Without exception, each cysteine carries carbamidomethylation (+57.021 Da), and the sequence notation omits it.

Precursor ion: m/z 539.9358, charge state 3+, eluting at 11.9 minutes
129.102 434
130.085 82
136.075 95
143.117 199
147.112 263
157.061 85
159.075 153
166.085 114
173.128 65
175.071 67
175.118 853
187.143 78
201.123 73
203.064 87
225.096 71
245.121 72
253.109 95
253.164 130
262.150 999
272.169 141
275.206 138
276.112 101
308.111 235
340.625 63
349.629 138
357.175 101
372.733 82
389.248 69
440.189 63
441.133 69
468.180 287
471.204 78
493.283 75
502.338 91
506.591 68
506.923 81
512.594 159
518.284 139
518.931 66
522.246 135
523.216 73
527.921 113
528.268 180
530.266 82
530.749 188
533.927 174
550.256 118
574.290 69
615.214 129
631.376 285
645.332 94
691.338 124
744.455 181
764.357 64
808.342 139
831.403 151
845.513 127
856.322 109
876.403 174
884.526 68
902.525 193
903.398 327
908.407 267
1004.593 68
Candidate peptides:
  HSNEM(ox)TGTIENIKK - confident, 99%
Mods: oxidation on M5
Formula: C66H112N20O25S
Theoretical neutral mass: 1616.7828 Da
Cleavages seen: 10 of 13
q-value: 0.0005
Protein: Uncharacterized protein C44B7.5 (C44B7.5, Q18594)
Peak labels: 129.102 is y1-18, 130.085 is y1-17, 147.112 is y1, 225.096 is b2, 275.206 is y2, 308.111 is b5^2, 349.629 is b6-18^2, 357.175 is int IEN, 372.733 is y6^2, 440.189 is a4, 468.180 is b4, 493.283 is y9-18^2, 502.338 is y4, 533.927 is precursor-18^3, 615.214 is b5, 631.376 is y5, 744.455 is y6, 845.513 is y7, 856.322 is b8-18, 884.526 is y8-18, 902.525 is y8

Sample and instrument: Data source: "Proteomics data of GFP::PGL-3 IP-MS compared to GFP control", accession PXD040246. Sample origin: Caenorhabditis elegans. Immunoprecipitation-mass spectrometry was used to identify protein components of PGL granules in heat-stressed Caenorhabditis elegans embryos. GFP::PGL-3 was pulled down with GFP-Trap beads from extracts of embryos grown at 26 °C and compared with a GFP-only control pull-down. Sample conditions: material: embryos; treatment: heat stress (26 °C); extract: GFP-Trap immunoprecipitation. Protein digestion was performed with trypsin. Recorded with HCD fragmentation (instrument: Orbitrap Exploris 480).